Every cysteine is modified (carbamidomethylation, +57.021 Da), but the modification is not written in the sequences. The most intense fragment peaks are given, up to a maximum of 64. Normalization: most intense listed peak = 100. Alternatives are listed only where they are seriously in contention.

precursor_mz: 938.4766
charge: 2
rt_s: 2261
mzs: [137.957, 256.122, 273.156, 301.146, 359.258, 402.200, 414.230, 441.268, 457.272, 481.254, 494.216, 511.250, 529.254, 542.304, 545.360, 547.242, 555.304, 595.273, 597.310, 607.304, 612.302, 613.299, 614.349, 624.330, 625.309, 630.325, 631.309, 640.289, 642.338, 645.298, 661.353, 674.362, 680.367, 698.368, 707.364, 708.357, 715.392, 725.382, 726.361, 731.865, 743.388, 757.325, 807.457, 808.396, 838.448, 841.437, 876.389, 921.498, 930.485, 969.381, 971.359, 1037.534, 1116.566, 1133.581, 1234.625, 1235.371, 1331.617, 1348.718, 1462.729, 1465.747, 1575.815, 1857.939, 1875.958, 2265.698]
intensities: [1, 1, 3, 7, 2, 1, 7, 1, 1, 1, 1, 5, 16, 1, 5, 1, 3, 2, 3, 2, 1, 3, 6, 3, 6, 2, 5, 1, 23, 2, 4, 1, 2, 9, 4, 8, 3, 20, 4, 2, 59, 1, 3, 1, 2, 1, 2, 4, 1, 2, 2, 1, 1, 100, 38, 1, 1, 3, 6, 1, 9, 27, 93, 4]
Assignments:
y3 +VLK	359.258
y5 +SV	545.360
y7 +FD	807.457
y8 +N	921.498
y10 +PD	1133.581
y11 +T	1234.625
y12^2 +L	674.362
y13 +D	1462.729
y13^2	731.865
y14 +I	1575.815
b3 +SNV	301.146
b4 +I	414.230
b5 +D	529.254
b6 +L	642.338
b7 +T	743.388
b12	1331.617
y10-17	1116.566
b5-18	511.250
b6-18	624.330
b6-17	625.309
b7-18	725.382
b7-17	726.361
a3	273.156
a6	614.349
a7	715.392
prec	1875.958
VIDL internal	441.268
Best candidate: SNVIDLTPDNFDSVVLK
Estimated confidence: high
Modifications: none | Chemical formula: C83H134N20O29 | Monoisotopic mass: 1874.9626 Da | Error: -12.7 ppm | Share of listed intensity explained: 80% | Bonds covered: 9 of 16 | Protein match: protein disulfide-isomerase (PDIGIT_LOCUS14440, A0A9W4UUL9) | Position in protein: 83-99 | Taxon: Periconia digitata | Order not fixed by the main ion series: S1-V3, P8-D9, F11-D12, S13-V14, V15-K17

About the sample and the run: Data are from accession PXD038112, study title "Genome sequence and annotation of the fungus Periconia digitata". In terms of species, the sample is from Periconia digitata. The protein sample was treated with trypsin for digestion. Acquisition instrument: timsTOF Pro.